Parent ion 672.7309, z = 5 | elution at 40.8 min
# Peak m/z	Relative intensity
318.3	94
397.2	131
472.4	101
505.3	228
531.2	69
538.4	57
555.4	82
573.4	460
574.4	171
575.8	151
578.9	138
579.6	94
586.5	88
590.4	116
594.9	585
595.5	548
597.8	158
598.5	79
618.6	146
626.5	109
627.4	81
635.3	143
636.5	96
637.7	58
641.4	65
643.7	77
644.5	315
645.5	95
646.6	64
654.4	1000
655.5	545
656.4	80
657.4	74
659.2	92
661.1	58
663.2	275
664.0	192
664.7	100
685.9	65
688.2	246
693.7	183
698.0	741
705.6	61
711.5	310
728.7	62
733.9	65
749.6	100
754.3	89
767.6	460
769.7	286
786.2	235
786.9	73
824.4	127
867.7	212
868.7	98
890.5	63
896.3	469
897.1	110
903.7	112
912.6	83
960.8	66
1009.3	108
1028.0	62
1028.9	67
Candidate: TKEDVPGYNGPANPEGPVYSVPVKDNPPHER 0.99
Modifications: none
Molecular formula: C148H223N41O49
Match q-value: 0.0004
Measured neutral mass: 3358.618 Da
Assigned peaks: 318.3 y5++, 531.2 b10++, 538.4 y4+, 573.4 b5+, 574.4 b5+ M+1, 578.9 y15+++, 594.9 y10++, 597.8 y16+++, 635.3 y5+, 644.5 y11++, 711.5 y19+++, 749.6 y6+, 769.7 y13++, 786.2 y22+++, 824.4 y23+++, 867.7 y15++, 890.5 b8+, 896.3 y16++, 960.8 y17++, 1009.3 y18++, 1028.0 b20-H2O++

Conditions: Species sampled: Magallana gigas. Recorded for this sample: material: gill mitochondria. Digestion: trypsin. Fragmentation mode: CID. Fragments were measured at unit resolution, so match them within 0.5 m/z.